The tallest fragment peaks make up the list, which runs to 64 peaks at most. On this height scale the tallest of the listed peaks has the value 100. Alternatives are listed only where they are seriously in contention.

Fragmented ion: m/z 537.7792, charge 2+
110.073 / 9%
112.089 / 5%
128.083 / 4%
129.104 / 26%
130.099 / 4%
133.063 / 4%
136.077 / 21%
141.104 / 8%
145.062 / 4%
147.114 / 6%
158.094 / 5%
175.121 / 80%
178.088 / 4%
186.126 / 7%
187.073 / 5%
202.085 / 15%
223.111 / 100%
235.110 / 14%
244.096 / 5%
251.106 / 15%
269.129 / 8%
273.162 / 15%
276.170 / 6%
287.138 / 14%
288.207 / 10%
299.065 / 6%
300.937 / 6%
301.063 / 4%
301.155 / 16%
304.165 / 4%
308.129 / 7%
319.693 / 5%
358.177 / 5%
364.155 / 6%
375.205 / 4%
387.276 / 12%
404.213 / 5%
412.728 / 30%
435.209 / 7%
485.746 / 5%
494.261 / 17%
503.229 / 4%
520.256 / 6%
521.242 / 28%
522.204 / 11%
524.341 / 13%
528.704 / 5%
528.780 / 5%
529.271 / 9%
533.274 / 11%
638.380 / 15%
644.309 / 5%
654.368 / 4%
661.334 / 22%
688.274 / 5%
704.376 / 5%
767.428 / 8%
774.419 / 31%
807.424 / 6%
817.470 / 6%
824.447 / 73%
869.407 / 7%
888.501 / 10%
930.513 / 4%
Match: SYGENHVLR (prob. 0.99)
Mods: none | Theoretical neutral mass: 1073.5254 Da | Precursor mass error: +17.1 ppm | Cleavages seen: 8 of 8 | Stretches of unproven order: none
Annotation: 110.073 = Imm-H; 112.089 = Imm-R-NH3; 136.077 = Imm-Y; 158.094 = y1-NH3; 175.121 = y1; 187.073 = int(GE); 223.111 = a2; 244.096 = int(EN); 251.106 = b2; 288.207 = y2; 308.129 = b3; 319.693 = y5^2; 387.276 = y3; 404.213 = y7-NH3^2; 412.728 = y7^2; 485.746 = y8-NH3^2; 494.261 = y8^2; 524.341 = y4; 638.380 = y5; 688.274 = b6; 767.428 = y6; 807.424 = y7-NH3; 824.447 = y7
Probably co-isolated: SGGVIQQETR (2+, m/z 537.79): 145.062 = b2; 202.085 = b3; 276.170 = y2; 301.155 = b4; 533.274 = y4; 661.334 = y5; 774.419 = y6; 930.513 = y8

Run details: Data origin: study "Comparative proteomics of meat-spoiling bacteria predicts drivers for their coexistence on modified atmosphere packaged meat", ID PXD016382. Experimental condition: material: bacterial cells; medium: meat simulation medium; time: exponential growth phase. Protease: trypsin. Acquisition details: instrument Q Exactive HF-X, fragmentation HCD.